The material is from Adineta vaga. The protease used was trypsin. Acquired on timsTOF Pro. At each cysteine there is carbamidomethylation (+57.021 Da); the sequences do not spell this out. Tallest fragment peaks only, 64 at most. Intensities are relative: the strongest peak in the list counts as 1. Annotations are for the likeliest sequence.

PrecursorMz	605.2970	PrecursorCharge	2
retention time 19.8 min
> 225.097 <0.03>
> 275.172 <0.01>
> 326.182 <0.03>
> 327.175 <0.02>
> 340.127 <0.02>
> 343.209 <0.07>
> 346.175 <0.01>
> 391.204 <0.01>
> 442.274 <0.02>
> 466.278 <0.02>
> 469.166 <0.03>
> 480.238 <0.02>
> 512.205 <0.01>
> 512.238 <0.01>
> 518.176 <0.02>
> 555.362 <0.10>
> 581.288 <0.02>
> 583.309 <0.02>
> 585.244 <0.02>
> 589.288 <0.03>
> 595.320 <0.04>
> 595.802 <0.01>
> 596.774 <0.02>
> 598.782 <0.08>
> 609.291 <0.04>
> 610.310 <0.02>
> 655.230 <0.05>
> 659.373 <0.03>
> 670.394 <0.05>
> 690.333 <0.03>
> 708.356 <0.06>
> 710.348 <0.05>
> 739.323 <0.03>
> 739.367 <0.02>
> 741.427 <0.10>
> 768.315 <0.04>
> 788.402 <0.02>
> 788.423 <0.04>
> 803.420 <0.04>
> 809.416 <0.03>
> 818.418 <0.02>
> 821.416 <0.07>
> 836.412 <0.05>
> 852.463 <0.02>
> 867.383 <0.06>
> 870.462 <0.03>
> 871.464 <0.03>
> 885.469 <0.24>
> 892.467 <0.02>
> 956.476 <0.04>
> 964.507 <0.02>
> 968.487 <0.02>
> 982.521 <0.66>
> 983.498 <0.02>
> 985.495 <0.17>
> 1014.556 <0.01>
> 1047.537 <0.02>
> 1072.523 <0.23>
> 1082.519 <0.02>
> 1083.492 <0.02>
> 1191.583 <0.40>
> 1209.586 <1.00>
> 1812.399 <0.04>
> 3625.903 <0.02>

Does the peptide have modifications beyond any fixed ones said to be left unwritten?
No.

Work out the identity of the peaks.
343.209: y3
442.274: y4
555.362: y5
670.394: y6
741.427: y7
870.462: y8
985.495: y9
1072.523: y10
225.097: b2
340.127: b3
469.166: b4
655.230: b6
768.315: b7
867.383: b8
326.182: y3-NH3
852.463: y8-H2O
596.774: precursor-NH3++
1209.586: precursor
871.464: y8 13C

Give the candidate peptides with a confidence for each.
HSDEADLVPAR
Conf.: 99%

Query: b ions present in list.
b2, b3, b4, b6, b7 and b8.

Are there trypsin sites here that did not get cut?
None were missed.

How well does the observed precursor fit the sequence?
Using the theoretical m/z of 605.2966, one obtains an error of +0.7 ppm.

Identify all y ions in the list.
y3, y4, y5, y6, y7, y8, y9 and y10.